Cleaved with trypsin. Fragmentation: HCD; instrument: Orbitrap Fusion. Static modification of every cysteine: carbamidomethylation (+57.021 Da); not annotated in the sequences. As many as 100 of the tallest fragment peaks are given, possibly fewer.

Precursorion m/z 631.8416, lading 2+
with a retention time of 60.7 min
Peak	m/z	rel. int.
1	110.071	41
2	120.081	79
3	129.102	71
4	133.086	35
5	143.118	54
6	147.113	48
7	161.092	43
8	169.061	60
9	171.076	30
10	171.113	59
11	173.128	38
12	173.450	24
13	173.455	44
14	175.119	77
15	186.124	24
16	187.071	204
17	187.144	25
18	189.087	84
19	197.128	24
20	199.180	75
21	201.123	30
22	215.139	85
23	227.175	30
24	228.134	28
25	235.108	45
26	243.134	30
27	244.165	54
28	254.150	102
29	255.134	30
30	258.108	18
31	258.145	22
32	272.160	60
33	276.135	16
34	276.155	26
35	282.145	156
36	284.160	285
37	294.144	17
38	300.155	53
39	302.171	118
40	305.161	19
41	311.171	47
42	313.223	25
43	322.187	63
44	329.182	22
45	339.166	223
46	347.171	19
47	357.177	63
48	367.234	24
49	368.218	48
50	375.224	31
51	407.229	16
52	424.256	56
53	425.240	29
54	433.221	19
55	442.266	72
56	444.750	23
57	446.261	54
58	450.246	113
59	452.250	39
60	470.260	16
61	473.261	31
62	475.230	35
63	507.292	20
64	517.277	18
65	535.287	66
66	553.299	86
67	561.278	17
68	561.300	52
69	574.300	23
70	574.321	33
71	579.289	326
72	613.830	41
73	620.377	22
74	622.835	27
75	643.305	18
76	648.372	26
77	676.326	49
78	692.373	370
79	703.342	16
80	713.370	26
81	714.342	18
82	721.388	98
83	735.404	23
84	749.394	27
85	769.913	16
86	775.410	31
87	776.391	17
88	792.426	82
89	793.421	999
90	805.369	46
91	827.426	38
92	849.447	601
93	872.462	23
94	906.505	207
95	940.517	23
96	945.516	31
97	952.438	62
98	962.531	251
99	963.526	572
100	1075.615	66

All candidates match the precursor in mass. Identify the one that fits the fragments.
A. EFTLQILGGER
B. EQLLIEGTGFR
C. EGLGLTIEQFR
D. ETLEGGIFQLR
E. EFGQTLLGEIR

Candidate C: EGLGLTIEQFR.

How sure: 99%
Assigned peaks:
120.081 F immonium
143.118 int. GL-CO
169.061 b2-H2O
171.113 int. GL
175.119 y1
187.071 b2
187.144 int. LT-CO
197.128 int. LT-H2O
215.139 int. LT
228.134 int. GLG
243.134 int. IE
258.108 int. EQ
272.160 a3
276.135 int. QF
282.145 b3-H2O
300.155 b3
305.161 y2-NH3
322.187 y2
329.182 a4
339.166 b4-H2O
357.177 b4
433.221 y3-NH3
442.266 a5
444.750 y7-H2O²⁺
450.246 y3
452.250 b5-H2O
470.260 b5
473.261 y8-H2O²⁺
553.299 b6-H2O
561.278 y4-H2O
579.289 y4
622.835 precursor-H2O²⁺
692.373 y5
775.410 y6-H2O
776.391 y6-NH3
793.421 y6
906.505 y7
945.516 y8-H2O
963.526 y8
Looks chimeric with: TSLLGAFQAVEK [z=2] - y1 147.113, b2 189.087, y2 276.155, b3 302.171, y3 375.224, y4 446.261, y5 574.321, y6 721.388, y7 792.426, y8 849.447, y9 962.531, y10 1075.615